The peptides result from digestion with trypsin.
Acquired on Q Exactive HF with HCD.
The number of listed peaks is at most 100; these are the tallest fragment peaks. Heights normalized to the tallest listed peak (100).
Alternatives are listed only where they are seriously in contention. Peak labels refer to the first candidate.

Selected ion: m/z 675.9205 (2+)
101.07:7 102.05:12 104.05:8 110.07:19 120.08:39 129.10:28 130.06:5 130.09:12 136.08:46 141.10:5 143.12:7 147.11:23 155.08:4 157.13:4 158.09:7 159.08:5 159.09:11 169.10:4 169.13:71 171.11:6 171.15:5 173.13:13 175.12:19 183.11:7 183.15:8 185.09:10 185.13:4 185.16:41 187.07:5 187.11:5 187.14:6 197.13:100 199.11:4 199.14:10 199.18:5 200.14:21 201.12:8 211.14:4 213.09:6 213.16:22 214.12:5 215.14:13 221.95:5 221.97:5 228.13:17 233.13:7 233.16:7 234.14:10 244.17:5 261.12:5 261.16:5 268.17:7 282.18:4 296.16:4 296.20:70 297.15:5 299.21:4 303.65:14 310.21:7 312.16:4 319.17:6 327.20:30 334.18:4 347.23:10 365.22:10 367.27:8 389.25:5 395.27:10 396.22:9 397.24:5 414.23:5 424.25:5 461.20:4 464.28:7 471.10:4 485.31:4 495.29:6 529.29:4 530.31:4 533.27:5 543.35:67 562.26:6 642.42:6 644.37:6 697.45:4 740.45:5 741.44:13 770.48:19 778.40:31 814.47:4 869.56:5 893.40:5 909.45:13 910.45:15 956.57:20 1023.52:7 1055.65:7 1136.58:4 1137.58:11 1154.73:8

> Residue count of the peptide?
14 residues long.

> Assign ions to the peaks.
y1 = 147.11, y2 = 234.14, y3 = 347.23, y5 = 543.35, y6 = 642.42, y8 = 770.48, y10 = 956.57, y11 = 1055.65, b2 = 197.13, b3 = 296.20, b4 = 395.27, y1-H2O = 129.10, y1-NH3 = 130.09, b5-H2O = 464.28, a2 = 169.13, a4 = 367.27, int. VGA = 228.13, int. AVP = 268.17, int. PVL = 310.21, int. VGAV = 327.20, int. PVLS = 397.24

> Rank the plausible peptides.
PVVVSVGAVPVLSK, probability 99%

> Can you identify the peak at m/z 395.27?
The peak at m/z 395.27 comes from b4, that is, the first 4 residues (PVVV), charge 1+.